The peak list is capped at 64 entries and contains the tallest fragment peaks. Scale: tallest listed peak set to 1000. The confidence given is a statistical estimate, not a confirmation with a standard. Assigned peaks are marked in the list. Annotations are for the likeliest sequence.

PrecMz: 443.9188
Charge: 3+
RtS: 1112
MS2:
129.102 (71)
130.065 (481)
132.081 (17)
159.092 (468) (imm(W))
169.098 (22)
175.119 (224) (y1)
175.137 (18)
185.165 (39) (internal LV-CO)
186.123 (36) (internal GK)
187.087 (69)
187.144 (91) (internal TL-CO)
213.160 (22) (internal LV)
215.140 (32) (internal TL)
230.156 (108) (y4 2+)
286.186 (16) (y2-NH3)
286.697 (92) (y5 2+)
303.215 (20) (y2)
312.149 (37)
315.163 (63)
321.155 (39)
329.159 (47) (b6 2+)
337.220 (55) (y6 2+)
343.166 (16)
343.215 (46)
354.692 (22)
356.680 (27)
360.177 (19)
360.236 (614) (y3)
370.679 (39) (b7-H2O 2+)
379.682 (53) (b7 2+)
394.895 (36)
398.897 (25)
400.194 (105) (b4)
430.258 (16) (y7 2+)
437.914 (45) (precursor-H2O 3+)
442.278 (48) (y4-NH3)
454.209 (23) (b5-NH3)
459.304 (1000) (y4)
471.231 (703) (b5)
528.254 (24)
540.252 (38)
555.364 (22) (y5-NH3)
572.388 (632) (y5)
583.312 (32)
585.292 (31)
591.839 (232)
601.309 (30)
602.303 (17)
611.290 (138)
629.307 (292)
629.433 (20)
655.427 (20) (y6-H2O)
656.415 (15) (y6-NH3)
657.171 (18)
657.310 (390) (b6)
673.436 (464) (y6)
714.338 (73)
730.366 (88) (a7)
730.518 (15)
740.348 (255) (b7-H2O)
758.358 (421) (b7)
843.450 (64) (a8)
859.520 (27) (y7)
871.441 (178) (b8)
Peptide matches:
- RGEGAWTLVGKR (confidence 99%)
Mods: none
Chemical formula: C58H96N20O16
Precursor mass error: +2.4 ppm
Protein: Hyalurononglucosaminidase (Amuc_0052, B2ULA9)
Observed mass: 1328.735 Da

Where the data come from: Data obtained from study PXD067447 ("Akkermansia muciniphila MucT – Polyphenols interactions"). This one is from Akkermansia muciniphila ATCC BAA-835. Recorded for this sample: strain: MucT (ATCC BAA-835); material: cells; medium: basal medium; treatment: vehicle control; time: 21 h. Cleaved with trypsin. Data were collected with HCD fragmentation on Orbitrap Exploris 480.